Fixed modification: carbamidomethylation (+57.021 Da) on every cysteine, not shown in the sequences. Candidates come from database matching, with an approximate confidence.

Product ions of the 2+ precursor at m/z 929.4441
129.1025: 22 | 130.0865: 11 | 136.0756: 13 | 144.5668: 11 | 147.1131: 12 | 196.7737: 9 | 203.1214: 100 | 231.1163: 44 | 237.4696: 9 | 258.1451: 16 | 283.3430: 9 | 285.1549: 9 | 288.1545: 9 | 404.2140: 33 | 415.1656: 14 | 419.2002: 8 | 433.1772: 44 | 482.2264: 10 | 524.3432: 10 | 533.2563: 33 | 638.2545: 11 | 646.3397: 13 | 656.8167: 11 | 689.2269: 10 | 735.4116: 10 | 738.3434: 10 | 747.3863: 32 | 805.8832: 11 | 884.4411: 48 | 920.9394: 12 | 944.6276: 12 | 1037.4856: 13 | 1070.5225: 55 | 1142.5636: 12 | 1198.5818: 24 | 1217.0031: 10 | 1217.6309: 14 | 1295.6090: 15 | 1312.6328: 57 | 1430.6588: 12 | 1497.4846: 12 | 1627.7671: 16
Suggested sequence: MVSDINGAWHTLEGAEK
ID confidence: 99%
Other candidates: -
PTMs: none | Elemental formula: C80H124N22O27S | Calculated monoisotopic mass: 1856.8727 Da | Matched intensity: 73% | Cleavages seen: 11 of 16 | Protein: Actinin alpha 4 (actn4, A0A8C4H958) | Position in protein: 377-393 | Organism: Dicentrarchus labrax | Order not shown by the fragments: M1-V2, S3-D4, G7-A8, G14-E16
What each peak is: 147.1131 y1, 404.2140 y4, 533.2563 y5, 646.3397 y6, 747.3863 y7, 884.4411 y8, 1070.5225 y9, 1198.5818 y11, 1312.6328 y12, 656.8167 y12^2, 1627.7671 y15, 231.1163 b2, 433.1772 b4, 129.1025 y1-H2O, 130.0865 y1-NH3, 258.1451 y2-H2O, 1295.6090 y12-NH3, 805.8832 y15-NH3^2, 415.1656 b4-H2O, 203.1214 a2, 285.1549 int ING

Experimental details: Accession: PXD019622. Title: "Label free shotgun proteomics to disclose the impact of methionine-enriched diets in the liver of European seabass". Sample species: Dicentrarchus labrax. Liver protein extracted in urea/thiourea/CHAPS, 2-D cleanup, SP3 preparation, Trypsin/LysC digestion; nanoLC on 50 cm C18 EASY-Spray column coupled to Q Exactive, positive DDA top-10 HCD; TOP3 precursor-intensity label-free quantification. Sample conditions: material: liver; time: 85 days of feeding. Enzyme used for proteolysis: trypsin. Mass spectrometer used: Q Exactive.